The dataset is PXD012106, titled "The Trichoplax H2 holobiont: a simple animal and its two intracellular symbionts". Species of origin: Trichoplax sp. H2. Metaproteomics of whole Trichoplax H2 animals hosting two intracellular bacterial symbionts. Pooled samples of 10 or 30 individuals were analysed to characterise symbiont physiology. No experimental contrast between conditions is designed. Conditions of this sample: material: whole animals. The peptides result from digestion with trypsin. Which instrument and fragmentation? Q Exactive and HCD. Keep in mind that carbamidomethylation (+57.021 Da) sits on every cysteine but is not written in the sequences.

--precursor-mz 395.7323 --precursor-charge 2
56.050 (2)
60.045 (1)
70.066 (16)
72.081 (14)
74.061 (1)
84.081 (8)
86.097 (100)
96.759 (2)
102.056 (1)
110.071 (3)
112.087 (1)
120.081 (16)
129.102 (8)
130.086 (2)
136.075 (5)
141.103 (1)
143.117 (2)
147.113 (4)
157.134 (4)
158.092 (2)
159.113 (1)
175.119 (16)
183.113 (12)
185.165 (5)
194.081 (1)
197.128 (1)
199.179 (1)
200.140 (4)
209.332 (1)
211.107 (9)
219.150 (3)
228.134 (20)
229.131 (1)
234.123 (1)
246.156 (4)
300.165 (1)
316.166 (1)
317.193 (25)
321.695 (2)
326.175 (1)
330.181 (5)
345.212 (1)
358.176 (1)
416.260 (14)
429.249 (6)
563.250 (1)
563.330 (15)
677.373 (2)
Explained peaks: 86.097 -> Imm-L/I, 317.193 -> y3, 228.134 -> b2, 120.081 -> Imm-F, 175.119 -> y1, 563.330 -> y5, 72.081 -> Imm-V, 416.260 -> y4, 211.107 -> b2-NH3, 200.140 -> a2, 246.156 -> y2, 677.373 -> y6, 158.092 -> y1-NH3, 300.165 -> y3-NH3, 229.131 -> y2-NH3, 112.087 -> Imm-R-NH3, 358.176 -> b3-NH3
Candidate: LNFVAAR - firm, 99%
Modifications: none | Elemental formula: C36H59N11O9 | Precursor error: +0.4 ppm | Explained intensity: 69% | Bonds covered: 6 of 6 | Observed mass: 789.450 Da | Order not shown by the fragments: none